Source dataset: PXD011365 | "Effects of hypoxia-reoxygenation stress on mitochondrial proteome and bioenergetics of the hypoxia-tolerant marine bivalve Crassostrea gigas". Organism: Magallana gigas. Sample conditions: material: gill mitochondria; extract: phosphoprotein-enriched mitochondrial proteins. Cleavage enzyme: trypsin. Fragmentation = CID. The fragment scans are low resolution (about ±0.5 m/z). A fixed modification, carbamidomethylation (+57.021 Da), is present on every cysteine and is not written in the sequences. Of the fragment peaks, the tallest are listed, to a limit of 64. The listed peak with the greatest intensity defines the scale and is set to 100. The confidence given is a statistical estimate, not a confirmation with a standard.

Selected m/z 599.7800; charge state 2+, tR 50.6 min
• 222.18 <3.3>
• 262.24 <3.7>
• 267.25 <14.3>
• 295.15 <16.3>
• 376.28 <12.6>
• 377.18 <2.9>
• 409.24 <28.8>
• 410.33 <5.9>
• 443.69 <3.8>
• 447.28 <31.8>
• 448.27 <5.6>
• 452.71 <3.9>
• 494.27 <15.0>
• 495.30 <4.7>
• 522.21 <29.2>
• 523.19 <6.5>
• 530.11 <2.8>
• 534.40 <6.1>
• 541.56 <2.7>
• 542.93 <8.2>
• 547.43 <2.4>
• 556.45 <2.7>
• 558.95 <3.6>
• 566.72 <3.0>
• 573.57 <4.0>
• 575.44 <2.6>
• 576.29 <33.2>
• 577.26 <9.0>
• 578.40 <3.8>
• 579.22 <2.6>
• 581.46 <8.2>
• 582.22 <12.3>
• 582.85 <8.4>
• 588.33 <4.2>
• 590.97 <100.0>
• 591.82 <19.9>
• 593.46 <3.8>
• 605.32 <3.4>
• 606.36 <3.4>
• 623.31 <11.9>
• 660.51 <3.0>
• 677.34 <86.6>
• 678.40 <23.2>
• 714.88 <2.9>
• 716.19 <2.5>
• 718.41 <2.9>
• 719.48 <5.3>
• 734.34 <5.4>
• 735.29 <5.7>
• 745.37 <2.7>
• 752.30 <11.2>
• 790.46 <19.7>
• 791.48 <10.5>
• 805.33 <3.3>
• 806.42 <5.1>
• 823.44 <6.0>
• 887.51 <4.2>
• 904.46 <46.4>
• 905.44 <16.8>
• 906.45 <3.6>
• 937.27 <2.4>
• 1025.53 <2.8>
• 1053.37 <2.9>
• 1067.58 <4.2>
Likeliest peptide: MYNLTEANSR, near certain
Mods: none; Calculated monoisotopic mass: 1197.5448 Da; Explained intensity: 81%; Precursor neutral mass: 1197.545 Da; Residues the ladder does not order: S9-R10
Peak assignments: 590.97 precursor-H2O^2+, 677.34 y(6), 904.46 y(8), 576.29 y(5), 447.28 y(4), 522.21 b(4), 409.24 b(3), 678.40 y(6) isotope, 790.46 y(7), 905.44 y(8) isotope, 295.15 b(2), 494.27 a(4), 267.25 a(2), 376.28 y(3), 623.31 b(5), 752.30 b(6), 791.48 y(7) isotope, 577.26 y(5) isotope, 523.19 b(4) isotope, 534.40 y(9)^2+, 823.44 b(7), 410.33 b(3) isotope, 735.29 b(6)-NH3, 448.27 y(4) isotope, 734.34 b(6)-H2O, 806.42 b(7)-NH3, 1067.58 y(9), 887.51 y(8)-NH3, 452.71 y(8)^2+, 262.24 y(2), 606.36 b(5)-NH3, 605.32 b(5)-H2O, 805.33 b(7)-H2O, 377.18 y(3) isotope